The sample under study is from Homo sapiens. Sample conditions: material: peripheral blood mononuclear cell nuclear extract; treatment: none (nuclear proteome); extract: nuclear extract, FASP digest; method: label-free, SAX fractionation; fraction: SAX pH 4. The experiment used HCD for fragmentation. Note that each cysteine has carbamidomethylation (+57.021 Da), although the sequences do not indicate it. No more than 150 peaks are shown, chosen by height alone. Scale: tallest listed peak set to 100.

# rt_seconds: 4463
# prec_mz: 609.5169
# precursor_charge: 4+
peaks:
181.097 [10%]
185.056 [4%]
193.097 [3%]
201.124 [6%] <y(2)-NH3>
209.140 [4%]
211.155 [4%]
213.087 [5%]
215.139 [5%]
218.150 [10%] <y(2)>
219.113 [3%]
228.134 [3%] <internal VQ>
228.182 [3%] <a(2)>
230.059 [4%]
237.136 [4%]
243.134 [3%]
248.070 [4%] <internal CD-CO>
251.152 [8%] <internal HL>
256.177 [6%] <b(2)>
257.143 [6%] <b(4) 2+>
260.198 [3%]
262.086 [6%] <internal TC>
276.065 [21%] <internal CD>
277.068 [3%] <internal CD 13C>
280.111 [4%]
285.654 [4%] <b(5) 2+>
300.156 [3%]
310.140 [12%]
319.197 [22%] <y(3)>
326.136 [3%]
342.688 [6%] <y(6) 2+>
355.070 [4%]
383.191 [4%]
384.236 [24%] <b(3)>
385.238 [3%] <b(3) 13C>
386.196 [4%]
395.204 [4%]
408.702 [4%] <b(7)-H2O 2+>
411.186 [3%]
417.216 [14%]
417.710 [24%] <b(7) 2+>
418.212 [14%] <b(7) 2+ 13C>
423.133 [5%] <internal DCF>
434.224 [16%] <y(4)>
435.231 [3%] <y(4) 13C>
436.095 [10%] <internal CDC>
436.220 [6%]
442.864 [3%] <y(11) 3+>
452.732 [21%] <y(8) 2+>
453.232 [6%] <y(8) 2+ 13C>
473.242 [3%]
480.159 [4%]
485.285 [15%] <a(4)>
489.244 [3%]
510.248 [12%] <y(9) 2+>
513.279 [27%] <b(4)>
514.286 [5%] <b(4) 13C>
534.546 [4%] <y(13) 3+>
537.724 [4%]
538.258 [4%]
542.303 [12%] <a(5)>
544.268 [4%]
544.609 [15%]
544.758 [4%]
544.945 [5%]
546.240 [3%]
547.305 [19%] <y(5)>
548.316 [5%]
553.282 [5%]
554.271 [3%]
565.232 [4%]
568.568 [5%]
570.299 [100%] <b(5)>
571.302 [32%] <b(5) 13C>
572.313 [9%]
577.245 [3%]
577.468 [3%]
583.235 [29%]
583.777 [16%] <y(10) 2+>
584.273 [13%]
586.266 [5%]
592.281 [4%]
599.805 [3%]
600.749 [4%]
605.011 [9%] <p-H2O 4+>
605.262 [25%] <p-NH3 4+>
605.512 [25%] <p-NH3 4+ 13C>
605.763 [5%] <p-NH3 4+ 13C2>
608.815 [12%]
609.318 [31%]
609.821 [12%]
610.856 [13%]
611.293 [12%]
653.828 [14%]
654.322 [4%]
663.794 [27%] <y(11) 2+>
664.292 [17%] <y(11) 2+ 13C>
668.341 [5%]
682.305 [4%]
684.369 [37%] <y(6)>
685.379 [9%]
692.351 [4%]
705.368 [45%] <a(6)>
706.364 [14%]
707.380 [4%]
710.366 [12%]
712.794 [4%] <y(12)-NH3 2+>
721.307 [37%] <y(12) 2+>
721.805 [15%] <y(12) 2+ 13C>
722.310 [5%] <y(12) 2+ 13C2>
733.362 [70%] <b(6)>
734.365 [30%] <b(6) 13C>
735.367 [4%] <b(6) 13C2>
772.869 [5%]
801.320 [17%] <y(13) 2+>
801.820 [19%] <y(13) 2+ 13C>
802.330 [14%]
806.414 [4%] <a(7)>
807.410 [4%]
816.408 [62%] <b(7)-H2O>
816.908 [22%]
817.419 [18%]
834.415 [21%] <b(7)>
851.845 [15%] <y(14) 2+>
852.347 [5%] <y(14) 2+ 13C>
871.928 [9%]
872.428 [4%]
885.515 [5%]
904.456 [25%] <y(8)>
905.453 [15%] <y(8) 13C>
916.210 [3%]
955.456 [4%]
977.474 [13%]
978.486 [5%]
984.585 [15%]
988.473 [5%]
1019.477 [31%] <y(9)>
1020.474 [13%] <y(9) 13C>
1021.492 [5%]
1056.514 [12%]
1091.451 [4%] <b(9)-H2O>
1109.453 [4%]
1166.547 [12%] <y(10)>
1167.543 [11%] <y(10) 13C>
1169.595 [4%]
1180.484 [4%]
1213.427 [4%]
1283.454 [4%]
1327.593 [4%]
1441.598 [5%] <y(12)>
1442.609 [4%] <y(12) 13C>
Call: RVQEGYTCDCFDGYHLDTAK (99%)
PTMs: only the fixed ones | Share of listed intensity explained: 66% | Backbone bonds with an ion: 16 of 19 | Protein match: Latent-transforming growth factor beta-binding protein 1 (LTBP1, Q14766) | Location: 1638-1657 | Neutral mass: 2434.038 Da | Order taken from the database: R1-V2, G13-Y14, A19-K20